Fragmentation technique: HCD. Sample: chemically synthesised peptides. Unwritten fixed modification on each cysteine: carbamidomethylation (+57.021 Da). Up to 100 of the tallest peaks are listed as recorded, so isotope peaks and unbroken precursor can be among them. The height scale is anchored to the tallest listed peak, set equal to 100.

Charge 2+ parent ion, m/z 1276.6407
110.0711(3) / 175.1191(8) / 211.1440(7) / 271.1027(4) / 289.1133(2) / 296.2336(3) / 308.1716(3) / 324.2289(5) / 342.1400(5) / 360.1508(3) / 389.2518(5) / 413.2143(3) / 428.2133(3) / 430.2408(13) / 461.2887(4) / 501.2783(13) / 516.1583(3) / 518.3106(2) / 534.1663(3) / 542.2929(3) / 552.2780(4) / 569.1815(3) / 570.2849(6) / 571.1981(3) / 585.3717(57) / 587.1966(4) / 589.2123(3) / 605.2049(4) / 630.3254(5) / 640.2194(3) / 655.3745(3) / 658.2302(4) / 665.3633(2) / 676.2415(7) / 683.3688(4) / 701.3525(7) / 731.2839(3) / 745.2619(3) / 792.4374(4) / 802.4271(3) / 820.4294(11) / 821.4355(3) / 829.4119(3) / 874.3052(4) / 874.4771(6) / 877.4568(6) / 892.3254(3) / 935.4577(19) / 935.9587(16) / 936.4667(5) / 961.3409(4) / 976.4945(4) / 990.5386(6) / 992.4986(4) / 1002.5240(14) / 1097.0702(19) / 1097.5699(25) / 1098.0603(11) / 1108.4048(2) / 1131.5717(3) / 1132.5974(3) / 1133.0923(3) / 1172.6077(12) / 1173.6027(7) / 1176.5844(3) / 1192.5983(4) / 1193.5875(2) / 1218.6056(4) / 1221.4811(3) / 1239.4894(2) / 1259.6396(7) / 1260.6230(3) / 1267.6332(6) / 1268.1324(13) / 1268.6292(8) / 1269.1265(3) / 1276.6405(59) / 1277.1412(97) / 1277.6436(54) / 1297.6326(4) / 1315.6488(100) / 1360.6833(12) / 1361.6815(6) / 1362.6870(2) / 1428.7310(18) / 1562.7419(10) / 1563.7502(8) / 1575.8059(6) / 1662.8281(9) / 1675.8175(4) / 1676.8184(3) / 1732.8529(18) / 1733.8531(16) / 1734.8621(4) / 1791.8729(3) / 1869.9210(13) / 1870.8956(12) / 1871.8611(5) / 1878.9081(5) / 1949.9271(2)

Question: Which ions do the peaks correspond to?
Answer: precursor^2 iso1 (1277.14) | precursor^2 (1276.64) | precursor^2 iso2 (1277.64) | y21^2 iso1 (1097.57) | y21^2 (1097.07) | y18^2 (935.46) | y17 (1732.85) | y18^2 iso1 (935.96) | y17 iso1 (1733.85) | y4 (430.24) | y5 (501.28) | y18 (1869.92) | precursor-17^2 (1268.13) | y13 (1360.68) | y11 (1172.61) | b8 (820.43) | y15 (1562.74) | y1 (175.12) | precursor-17^2 iso1 (1268.63) | y15 iso1 (1563.75) | internal PL (211.14) | y12 (1259.64) | y11 iso1 (1173.60) | y7 (701.35) | b6 (570.28) | y13 iso1 (1361.68) | b10 (990.54) | precursor-18^2 (1267.63) | b9 (877.46) | b4-18 (342.14) | y18^2 iso2 (936.47) | y6 (630.33) | internal PLI (324.23) | y9 (976.49) | b6-18 (552.28) | b7 (683.37) | a8 (792.44) | y16 (1675.82) | internal PLIH (461.29) | b12 (1192.60) | b3-18 (271.10) | y17 iso2 (1734.86) | b8 iso1 (821.44) | b4 (360.15) | y4-17 (413.21) | precursor-17^2 iso2 (1269.13) | y8 (829.41) | y16 iso1 (1676.82) | y22^2 (1132.60) | immonium H (110.07) | b8-18 (802.43) | y22^2 iso1 (1133.09) | internal IHG (308.17) | a7 (655.37) | a6 (542.29) | b3 (289.11) | y13 iso2 (1362.69) | internal PLIHG (518.31) | b7-18 (665.36)

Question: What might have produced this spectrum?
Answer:
1. SNSAPLIHGLSDTSPVFQAEAPSAR [confident]

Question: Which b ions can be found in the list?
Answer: b3, b4, b6, b7, b8, b9, b10 and b12.

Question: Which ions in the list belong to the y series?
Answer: y1, y4, y5, y6, y7, y8, y9, y11, y12, y13, y15, y16, y17, y18, y21 and y22.